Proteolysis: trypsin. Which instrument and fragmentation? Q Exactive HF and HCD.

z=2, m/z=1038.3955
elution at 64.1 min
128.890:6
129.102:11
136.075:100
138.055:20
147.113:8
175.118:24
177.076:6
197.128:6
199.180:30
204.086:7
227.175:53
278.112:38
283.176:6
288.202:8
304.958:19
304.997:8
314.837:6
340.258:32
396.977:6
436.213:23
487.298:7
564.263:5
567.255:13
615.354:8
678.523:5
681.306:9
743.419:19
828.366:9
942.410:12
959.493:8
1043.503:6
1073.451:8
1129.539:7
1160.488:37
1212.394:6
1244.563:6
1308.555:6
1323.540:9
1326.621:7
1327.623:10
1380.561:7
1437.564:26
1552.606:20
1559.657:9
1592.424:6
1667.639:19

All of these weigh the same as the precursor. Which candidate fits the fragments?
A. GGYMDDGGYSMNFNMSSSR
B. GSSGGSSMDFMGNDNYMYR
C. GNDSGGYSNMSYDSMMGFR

A = GGYMDDGGYSMNFNMSSSR.

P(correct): 0.99
Labelled peaks:
136.075	immonium Y
175.118	y1
278.112	b3
436.213	y4
567.255	y5
681.306	y6
828.366	y7
942.410	y8
1073.451	y9
1160.488	y10
1323.540	y11
1380.561	y12
1552.606	y14
1667.639	y15
Likely co-fragmented peptide: IIILDEADSM(+15.99)TDGAQQALR/2 at m/z 1038.51, with b2 227.175, y2 288.202, b3 340.258, y4 487.298, y5 615.354, y7 743.419, y9 959.493